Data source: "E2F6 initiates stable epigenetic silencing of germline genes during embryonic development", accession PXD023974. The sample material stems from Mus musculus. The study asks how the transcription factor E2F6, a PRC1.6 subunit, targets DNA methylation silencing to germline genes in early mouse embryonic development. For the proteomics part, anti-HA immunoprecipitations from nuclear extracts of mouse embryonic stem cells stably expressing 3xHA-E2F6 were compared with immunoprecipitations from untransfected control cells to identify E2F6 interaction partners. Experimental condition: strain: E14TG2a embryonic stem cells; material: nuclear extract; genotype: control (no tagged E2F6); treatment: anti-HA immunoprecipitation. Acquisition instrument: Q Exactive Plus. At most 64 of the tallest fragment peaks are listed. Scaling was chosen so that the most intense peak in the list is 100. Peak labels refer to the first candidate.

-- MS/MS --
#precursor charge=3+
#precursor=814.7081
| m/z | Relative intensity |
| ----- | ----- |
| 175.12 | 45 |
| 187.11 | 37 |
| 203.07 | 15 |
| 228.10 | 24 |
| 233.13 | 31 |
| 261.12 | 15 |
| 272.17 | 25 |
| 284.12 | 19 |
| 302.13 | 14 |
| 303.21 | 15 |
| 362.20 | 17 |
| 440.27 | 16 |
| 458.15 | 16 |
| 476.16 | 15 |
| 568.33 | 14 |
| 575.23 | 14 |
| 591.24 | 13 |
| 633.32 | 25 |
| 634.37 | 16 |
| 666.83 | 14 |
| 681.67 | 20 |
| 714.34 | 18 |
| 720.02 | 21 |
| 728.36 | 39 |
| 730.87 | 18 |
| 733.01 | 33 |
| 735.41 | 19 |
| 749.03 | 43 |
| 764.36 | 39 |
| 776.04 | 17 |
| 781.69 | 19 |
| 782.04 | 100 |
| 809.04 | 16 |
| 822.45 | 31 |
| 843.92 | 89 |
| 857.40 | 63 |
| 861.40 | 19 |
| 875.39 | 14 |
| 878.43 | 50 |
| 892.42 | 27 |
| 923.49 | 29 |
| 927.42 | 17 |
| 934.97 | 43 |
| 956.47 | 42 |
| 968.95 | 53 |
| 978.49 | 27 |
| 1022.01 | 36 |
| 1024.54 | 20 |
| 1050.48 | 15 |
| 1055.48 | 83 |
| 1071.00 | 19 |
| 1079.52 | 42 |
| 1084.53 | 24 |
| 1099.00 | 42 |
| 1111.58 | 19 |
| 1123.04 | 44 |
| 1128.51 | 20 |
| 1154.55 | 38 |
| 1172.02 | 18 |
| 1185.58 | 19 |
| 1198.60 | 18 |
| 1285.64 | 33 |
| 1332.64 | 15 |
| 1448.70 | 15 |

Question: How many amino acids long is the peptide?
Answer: It has 20 residues.

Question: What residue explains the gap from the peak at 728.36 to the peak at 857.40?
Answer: It works out to 129.04, which fits glutamate (E) (residue mass 129.04).

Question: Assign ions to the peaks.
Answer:
- y_1, 175.12
- b_2, 187.11
- int. SD, 203.07
- b_3-H2O, 284.12
- b_3, 302.13
- y_2, 303.21
- y_3, 440.27
- y_4, 568.33
- y_10^2+, 666.83
- y_17^3+, 714.34
- y_5, 728.36
- y_11^2+, 730.87
- y_19^3+, 781.69
- parent-H3PO4^3+, 782.04
- parent-NH3^3+, 809.04
- y_13^2+, 843.92
- y_6, 857.40
- y_14-H3PO4^2+, 878.43
- y_14^2+, 927.42
- y_15-H3PO4^2+, 934.97
- y_7, 956.47
- y_16-H3PO4^2+, 978.49
- y_17-H3PO4^2+, 1022.01
- y_17^2+, 1071.00
- y_18-H3PO4^2+, 1079.52
- y_8, 1084.53
- y_19-H3PO4^2+, 1123.04
- y_18^2+, 1128.51
- y_19^2+, 1172.02
- y_9, 1185.58
- y_10, 1332.64

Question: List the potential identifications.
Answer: VSDSSLS[Phospho]PEKFTQVEC[Carbamidomethyl]QHKR
Match probability: 99%